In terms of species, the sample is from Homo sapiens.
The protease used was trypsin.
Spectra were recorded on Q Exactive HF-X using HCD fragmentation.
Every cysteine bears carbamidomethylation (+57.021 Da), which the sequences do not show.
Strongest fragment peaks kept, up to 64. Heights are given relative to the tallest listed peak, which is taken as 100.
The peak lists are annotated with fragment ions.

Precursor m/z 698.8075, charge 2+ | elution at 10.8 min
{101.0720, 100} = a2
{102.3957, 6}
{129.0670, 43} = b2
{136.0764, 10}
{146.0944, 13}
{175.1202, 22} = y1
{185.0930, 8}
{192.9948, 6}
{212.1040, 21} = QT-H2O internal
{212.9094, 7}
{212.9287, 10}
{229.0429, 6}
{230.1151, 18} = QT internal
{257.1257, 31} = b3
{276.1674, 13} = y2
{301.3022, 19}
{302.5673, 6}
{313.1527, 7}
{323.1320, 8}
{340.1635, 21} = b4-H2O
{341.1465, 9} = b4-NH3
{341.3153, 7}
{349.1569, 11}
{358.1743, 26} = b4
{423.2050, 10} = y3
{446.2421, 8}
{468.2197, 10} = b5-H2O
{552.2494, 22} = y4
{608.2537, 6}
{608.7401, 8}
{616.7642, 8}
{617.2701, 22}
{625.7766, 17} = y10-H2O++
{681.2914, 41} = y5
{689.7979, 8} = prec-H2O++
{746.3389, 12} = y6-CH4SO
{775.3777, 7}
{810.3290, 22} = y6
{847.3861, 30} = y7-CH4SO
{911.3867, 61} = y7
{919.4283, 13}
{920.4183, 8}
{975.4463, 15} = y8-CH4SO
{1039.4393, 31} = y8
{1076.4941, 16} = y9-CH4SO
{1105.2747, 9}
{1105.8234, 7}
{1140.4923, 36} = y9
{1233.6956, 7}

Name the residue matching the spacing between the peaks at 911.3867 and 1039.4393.
The peaks are 128.0526 apart, matching glutamine (Q) with residue mass 128.0586.

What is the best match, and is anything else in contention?
GAQTQTEEEM(ox)TR
Reliability: 99%

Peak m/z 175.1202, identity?
m/z 175.1202 represents y1, namely the last residue (R), charge 1+.

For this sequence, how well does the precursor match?
Calculated m/z: 698.8041; error: +4.9 ppm.

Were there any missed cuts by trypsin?
Zero.

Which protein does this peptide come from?
Follistatin-related protein 1 (FSTL1, Q12841), residues 274 to 285.